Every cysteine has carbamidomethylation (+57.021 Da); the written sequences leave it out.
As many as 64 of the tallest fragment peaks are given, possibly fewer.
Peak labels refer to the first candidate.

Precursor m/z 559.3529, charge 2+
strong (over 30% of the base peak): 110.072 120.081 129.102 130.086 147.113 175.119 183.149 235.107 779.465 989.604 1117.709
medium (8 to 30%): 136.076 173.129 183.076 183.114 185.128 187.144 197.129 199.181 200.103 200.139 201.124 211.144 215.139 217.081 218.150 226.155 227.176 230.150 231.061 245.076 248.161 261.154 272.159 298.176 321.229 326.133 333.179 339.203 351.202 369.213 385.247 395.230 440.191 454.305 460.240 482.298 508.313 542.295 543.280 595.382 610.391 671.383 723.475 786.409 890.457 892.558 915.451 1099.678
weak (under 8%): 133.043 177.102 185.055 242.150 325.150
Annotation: immonium F at 120.081, y1-18 at 129.102, y1-17 at 130.086, y1 at 147.113, b2 at 226.155, y2-18 at 230.150, y2 at 248.161, internal-LSA at 272.159, internal-PLS at 298.176, b3-18 at 321.229, internal-PLSA at 369.213, internal-LSAI at 385.247, y3 at 395.230, internal-PLSAI at 482.298, y4 at 508.313, internal-PLSAII at 595.382, b6 at 610.391, b7 at 723.475, y7 at 779.465, y8 at 892.558, y9 at 989.604
Best hit: KPLSAIIFTK (0.99)
Elemental formula: C54H92N12O13
Precursor error: +0.5 ppm
Share of listed intensity explained: 46%
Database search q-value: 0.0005

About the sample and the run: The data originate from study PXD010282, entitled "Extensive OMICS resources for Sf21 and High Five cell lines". Organisms in this study: Spodoptera frugiperda and Trichoplusia ni. Experimental condition: strain: Sf21; material: cells; extract: tryptic peptides, high pH reversed-phase prefractionated; method: MaxQuant Andromeda peak list, HCD FTMS. Proteins were cut into peptides with trypsin. Fragments with a clear isotope pattern were recalculated as singly charged ions.